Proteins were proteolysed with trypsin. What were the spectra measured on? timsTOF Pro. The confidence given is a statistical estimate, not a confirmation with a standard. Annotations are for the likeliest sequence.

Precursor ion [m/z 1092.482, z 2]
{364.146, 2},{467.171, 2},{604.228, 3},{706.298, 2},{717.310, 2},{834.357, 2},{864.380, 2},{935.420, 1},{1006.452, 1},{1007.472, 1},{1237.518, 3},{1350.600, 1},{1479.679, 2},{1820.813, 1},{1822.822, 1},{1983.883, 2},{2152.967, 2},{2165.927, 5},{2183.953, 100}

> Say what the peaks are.
- y3, 467.171
- y4, 604.228
- y5, 717.310
- y6, 864.380
- y7, 935.420
- y8, 1006.452
- y10, 1237.518
- y11, 1350.600
- y16, 1820.813
- y17, 1983.883
- b3, 364.146
- b6, 706.298
- b8, 834.357
- p, 2183.953

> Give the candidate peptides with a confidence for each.
AEYINDGALC(cam)AAAFLHC(cam)C(cam)K (99%)